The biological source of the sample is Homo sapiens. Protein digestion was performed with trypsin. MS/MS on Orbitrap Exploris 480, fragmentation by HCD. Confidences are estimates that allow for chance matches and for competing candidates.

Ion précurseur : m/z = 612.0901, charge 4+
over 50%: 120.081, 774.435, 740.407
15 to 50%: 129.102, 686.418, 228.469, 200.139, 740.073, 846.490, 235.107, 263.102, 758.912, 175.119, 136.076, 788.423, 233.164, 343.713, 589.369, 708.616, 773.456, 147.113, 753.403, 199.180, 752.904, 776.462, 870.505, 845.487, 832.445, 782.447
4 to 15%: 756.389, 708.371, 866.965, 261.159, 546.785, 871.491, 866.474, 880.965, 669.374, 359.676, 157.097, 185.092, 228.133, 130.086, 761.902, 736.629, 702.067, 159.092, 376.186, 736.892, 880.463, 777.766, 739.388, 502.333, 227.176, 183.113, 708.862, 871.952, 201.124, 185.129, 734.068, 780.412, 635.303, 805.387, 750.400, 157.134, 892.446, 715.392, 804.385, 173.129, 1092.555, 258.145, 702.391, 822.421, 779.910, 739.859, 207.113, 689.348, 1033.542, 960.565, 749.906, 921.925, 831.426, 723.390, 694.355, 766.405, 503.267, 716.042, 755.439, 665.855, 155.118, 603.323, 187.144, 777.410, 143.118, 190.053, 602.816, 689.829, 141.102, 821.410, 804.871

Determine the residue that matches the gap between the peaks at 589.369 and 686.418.
The separation is 97.049, consistent with proline (P) at residue mass 97.053.

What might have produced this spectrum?
NIDRLGLFSGRFQAPSPSTLLR
Estimated probability: 0.99

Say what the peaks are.
175.119 y(1) +R, 502.333 y(4) +TLL, 589.369 y(5) +S, 686.418 y(6) +P, 343.713 y(6)++, 773.456 y(7) +S, 870.505 y(8) +P, 715.392 y(13)++, 758.912 y(14)++ +S, 832.445 y(15)++ +F, 740.073 y(20)+++, 777.766 y(21)+++ +I, 228.133 b(2) +NI, 669.374 b(6), 782.447 b(7) +L, 752.904 b(13)++, 788.423 b(14)++ +A, 880.463 b(16)++ +PS, 755.439 y(7)-H2O, 749.906 y(14)-H2O++, 750.400 y(14)-NH3++, 779.910 b(14)-NH3++, 871.952 b(16)-NH3++, 200.139 a(2), 120.081 immonium F, 740.407 y(20)+++ iso1, 753.403 b(13)++ iso1, 780.412 b(14)-NH3++ iso1, 880.965 b(16)++ iso1

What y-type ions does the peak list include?
y1, y4, y5, y6, y7, y8, y13, y14, y15, y20 and y21.

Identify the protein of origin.
Integrator complex subunit 5 (INTS5, Q6P9B9), residues 995 to 1016.